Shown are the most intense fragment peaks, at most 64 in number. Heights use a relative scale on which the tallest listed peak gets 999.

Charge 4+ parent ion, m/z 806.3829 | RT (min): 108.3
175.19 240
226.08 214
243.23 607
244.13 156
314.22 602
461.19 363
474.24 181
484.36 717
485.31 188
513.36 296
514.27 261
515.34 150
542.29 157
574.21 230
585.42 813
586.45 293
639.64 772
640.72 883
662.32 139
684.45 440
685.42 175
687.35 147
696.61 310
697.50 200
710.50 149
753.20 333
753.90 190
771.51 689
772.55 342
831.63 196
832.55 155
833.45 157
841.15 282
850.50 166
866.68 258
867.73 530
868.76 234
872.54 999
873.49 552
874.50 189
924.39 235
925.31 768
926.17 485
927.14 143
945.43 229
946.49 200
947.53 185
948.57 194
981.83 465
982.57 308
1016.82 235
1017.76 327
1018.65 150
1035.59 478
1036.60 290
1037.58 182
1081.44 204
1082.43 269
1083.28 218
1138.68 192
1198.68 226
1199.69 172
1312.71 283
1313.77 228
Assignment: NQAFIEM(+15.99)NTEEAANTMVNYYTSVTPVLR (0.80) or NQAFIEMNTEEAANTM(+15.99)VNYYTSVTPVLR (0.20)
The fragments leave the site open.
Protein's organism: Homo sapiens
Marked peaks for the first candidate: 175.19 y1+, 484.36 y4+, 585.42 y5+, 684.45 y6+, 771.51 y7+, 872.54 y8+, 1035.59 y9+, 1198.68 y10+, 1312.71 y11+, 243.23 b2+, 314.22 b3+, 461.19 b4+, 574.21 b5+, 850.50 b7+, 662.32 b11++, 841.15 b15++, 226.08 b2-NH3+, 833.45 b7-NH3+, 485.31 y4+ 13C, 586.45 y5+ 13C, 685.42 y6+ 13C, 772.55 y7+ 13C, 873.49 y8+ 13C, 1036.60 y9+ 13C, 1199.69 y10+ 13C, 1313.77 y11+ 13C

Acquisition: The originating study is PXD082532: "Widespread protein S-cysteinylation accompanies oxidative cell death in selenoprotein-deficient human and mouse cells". Organisms in this study: Homo sapiens and Mus musculus. Sample conditions: extract: in-gel tryptic digest. Enzymatic digestion was performed using trypsin. Setup: Orbitrap Fusion Lumos, HCD. Fragment m/z values are accurate only to about 0.5.